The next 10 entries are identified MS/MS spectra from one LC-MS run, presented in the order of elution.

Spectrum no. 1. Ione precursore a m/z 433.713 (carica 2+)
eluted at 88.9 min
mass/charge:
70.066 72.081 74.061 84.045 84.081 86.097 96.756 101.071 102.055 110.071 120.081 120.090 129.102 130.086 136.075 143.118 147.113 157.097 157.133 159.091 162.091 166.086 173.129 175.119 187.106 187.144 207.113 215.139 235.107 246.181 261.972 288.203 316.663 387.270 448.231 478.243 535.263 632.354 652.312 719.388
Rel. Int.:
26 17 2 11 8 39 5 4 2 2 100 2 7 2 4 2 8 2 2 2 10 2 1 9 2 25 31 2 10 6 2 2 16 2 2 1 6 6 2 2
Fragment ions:
70.066	imm. P
86.097	imm. L/I
120.081	imm. F
175.119	y_1
207.113	a_2
235.107	b_2
316.663	y_5++
448.231	y_3
535.263	y_4
Matches:
1. FSPSLC(cam)R: highly likely, 90%
Source protein: Uncharacterized protein (TRIADDRAFT_55172, B3RU65)

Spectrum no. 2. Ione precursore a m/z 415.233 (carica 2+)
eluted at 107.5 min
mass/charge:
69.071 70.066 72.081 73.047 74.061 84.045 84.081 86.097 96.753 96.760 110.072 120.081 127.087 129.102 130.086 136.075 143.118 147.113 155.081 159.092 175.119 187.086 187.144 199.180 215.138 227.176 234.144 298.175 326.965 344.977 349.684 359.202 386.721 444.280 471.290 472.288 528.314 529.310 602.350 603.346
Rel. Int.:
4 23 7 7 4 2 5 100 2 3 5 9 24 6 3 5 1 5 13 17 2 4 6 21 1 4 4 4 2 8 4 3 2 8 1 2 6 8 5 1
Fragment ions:
70.066	imm. P
84.081	imm. K-NH3
86.097	imm. L/I
120.081	imm. F
127.087	a_2
129.102	y_1-H2O
130.086	y_1-NH3
147.113	y_1
155.081	b_2
386.721	y_8++
471.290	y_5
528.314	y_6
Matches:
1. GPFGGPGLK: almost certain, 99%
Source protein: Translation machinery-associated protein 7 homolog (TRIADDRAFT_63539, B3RI68)

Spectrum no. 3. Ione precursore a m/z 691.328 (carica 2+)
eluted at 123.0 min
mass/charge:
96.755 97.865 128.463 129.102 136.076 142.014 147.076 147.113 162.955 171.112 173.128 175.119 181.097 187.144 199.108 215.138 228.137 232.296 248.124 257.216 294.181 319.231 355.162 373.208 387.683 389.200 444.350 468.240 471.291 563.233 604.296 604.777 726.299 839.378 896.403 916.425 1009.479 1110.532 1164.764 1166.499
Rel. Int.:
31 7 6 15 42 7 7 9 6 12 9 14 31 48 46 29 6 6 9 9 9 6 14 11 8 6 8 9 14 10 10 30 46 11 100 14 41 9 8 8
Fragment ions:
136.076	imm. Y
147.076	a_2
171.112	internal LG
175.119	y_1
181.097	internal PT-H2O
187.144	internal TL-CO
199.108	internal PT
215.138	internal TL
355.162	b_4-H2O
468.240	b_5-H2O
563.233	y_4
604.296	y_10++
726.299	y_5
839.378	y_6
896.403	y_7
1009.479	y_8
1110.532	y_9
Matches:
1. SSPTLGIYC(cam)NNR: almost certain, 99%
Source protein: Cubilin (TRIADDRAFT_53561, B3RPJ1)

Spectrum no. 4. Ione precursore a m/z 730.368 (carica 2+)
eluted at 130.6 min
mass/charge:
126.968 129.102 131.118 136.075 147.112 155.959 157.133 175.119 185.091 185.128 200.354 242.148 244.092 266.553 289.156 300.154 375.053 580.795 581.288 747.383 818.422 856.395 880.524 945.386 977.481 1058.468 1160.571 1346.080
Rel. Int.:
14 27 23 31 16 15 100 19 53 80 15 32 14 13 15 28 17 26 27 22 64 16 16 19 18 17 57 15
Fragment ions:
129.102	y_1-H2O
147.112	y_1
157.133	a_2
185.091	internal PS
185.128	b_2
300.154	b_3
580.795	y_12++
747.383	y_7
818.422	y_8
1160.571	y_12
Matches:
1. ALDPSSAAAEEGTIK: highly likely, 90%
Source protein: protein-tyrosine-phosphatase (TRIADDRAFT_64201, B3S630)

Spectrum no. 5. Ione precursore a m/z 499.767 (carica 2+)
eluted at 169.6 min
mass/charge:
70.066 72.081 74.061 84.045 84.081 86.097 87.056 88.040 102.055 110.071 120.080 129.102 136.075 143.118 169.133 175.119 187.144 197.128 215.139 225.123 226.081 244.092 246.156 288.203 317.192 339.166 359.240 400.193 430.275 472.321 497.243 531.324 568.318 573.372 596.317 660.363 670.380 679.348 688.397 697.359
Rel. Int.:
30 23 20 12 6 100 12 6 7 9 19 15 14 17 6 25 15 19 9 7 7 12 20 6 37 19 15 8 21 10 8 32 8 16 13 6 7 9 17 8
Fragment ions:
74.061	imm. T
84.045	a_1
86.097	imm. L/I
87.056	imm. N
102.055	imm. E
175.119	y_1
187.144	internal TL-CO
197.128	a_2
215.139	internal TL
225.123	b_2
226.081	internal NE-H2O
244.092	internal NE
246.156	y_2
317.192	y_3
339.166	b_3
430.275	y_4
531.324	y_5
660.363	y_6
Matches:
1. (pyro)-QLNETLAAR: almost certain, 99%
Source protein: Tropomyosin (TRIADDRAFT_60383, B3S827)
Another precursor seems to contribute: NREPVTLDTLAIR, charge 3, m/z 499.95; its peaks: y_2 288.203, y_3 359.240, b_3 400.193, y_4 472.321, b_4 497.243, y_5 573.372, b_5 596.317, y_6 688.397, b_6 697.359

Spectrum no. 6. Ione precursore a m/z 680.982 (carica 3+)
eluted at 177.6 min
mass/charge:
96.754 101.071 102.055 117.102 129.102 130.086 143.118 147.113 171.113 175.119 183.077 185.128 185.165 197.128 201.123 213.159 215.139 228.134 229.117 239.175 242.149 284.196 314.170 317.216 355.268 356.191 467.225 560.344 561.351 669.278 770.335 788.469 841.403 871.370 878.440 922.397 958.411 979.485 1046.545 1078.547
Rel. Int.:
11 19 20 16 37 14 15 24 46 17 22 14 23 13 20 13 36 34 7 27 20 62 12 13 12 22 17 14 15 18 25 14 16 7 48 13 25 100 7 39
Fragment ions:
101.071	imm. Q
102.055	imm. E
175.119	y_1
228.134	b_2
356.191	b_3
467.225	y_3
669.278	y_5
770.335	y_6
841.403	b_7
871.370	y_7
958.411	y_8
Matches:
1. VQQLQEDIESTTSDYER: almost certain, 99%
Source protein: Heat shock protein 60 (TRIADDRAFT_54071, B3RR11)

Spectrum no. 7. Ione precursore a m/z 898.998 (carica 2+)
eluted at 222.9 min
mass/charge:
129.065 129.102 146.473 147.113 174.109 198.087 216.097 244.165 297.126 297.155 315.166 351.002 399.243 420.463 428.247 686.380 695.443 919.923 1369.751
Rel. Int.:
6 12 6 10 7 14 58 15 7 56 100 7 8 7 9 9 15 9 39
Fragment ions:
129.102	y_1-H2O
147.113	y_1
198.087	b_2-H2O
216.097	b_2
244.165	y_2
297.155	b_3-H2O
315.166	b_3
428.247	b_4
695.443	y_6
1369.751	y_12
Matches:
1. NTVIPTYQNAPLIQPK: highly likely, 90%
Source protein: 1-alkyl-2-acetylglycerophosphocholine esterase (TRIADDRAFT_58423, B3S294)

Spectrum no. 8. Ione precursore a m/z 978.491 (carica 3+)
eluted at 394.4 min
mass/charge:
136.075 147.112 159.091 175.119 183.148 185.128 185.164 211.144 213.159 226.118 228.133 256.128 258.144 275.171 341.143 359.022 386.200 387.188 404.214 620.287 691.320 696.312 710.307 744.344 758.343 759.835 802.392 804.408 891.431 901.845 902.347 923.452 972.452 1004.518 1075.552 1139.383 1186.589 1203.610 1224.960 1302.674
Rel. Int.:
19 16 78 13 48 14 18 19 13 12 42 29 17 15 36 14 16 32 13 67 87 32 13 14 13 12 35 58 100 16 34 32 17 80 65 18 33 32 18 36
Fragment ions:
147.112	y_1
159.091	imm. W
185.128	internal AL
185.164	internal LV-CO
213.159	internal LV
228.133	internal VQ
258.144	y_2-NH3
275.171	y_2
386.200	y_3-H2O
387.188	b_4
404.214	y_3
620.287	y_5
691.320	y_6
710.307	b_12++
744.344	b_7
758.343	b_13-NH3++
804.408	y_7
891.431	y_8
1004.518	y_9
1075.552	y_10
1186.589	y_11-NH3
1203.610	y_11
1302.674	y_12
Matches:
1. IGTDIEDNKC(cam)SWLVVQALSIASEEQK: almost certain, 99%
Source protein: Farnesyl pyrophosphate synthase (TRIADDRAFT_31406, B3S8W6)

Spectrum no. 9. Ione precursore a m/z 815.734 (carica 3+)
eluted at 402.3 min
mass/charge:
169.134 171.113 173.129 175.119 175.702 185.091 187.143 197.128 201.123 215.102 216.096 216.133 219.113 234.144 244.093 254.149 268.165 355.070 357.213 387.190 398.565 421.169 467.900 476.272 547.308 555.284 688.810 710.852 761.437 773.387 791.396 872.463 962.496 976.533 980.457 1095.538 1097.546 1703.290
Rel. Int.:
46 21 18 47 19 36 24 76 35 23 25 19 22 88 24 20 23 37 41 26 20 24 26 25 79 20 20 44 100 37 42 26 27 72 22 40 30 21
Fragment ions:
171.113	internal GI
173.129	a_2
185.091	internal SP
201.123	b_2
216.096	internal SQ
216.133	y_2-H2O
219.113	internal AF
234.144	y_2
387.190	b_4
421.169	internal SDAF
476.272	y_4
547.308	y_5
710.852	y_13++
761.437	y_7
773.387	b_8-H2O
791.396	b_8
872.463	y_8-NH3
976.533	y_9
Matches:
1. LSDAFSGIFSPSEMSQTLAEISK: highly likely, 90%
Source protein: Mitochondrial import inner membrane translocase subunit TIM44 (TRIADDRAFT_54556, B3RSD1)

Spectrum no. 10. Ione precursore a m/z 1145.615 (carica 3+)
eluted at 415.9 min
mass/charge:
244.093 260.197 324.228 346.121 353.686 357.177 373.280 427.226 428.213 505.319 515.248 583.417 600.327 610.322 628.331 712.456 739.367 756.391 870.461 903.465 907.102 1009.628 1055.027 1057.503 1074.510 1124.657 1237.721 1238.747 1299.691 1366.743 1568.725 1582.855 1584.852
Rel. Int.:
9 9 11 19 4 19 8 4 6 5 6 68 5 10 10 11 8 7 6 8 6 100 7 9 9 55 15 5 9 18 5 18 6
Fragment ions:
244.093	internal EN
260.197	y_2
324.228	internal PIL
346.121	internal SEE
357.177	internal LEN
373.280	y_3
428.213	b_4
505.319	y_9++
515.248	b_5
583.417	y_5
610.322	b_6-H2O
628.331	b_6
712.456	y_6
739.367	b_7-NH3
756.391	b_7
903.465	b_8
1009.628	y_9
1057.503	b_10-NH3
1074.510	b_10
1124.657	y_10
1582.855	y_14
Matches:
1. ALENSIQFGNPVLLENISEEIDPSLEPILLK: highly likely, 90%
Source protein: Dynein axonemal heavy chain 12 (TRIADDRAFT_25541, B3RXX9)

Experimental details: The material is from Trichoplax sp. H2. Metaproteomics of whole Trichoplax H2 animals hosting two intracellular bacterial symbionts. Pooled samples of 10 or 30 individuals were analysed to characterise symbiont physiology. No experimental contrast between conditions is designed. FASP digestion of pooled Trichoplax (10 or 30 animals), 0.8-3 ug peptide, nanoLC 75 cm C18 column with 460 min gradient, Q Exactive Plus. Digestion of the proteins employed trypsin. Ions fragmented via HCD.